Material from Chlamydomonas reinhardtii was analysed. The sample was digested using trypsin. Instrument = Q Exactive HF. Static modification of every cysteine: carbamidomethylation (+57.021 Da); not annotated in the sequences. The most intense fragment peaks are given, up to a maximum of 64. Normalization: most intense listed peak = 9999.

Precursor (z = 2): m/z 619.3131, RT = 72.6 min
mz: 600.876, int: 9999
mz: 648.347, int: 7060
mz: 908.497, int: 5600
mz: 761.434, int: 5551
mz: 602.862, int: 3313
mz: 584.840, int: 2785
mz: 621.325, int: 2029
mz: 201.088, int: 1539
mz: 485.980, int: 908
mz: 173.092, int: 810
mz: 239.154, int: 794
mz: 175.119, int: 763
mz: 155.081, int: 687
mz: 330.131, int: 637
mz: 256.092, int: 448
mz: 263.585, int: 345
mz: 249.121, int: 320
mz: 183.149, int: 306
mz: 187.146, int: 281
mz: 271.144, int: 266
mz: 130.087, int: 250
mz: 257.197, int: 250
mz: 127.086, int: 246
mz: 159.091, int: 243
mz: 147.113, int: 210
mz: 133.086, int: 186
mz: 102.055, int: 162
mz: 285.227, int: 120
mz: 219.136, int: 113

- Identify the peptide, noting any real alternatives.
  AEEFLSSWLR 0.99

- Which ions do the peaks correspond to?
    648.35 y5
  908.50 y7
  761.43 y6
  201.09 b2
  173.09 a2
  175.12 y1
  330.13 b3
  159.09 Imm-W
  102.06 Imm-E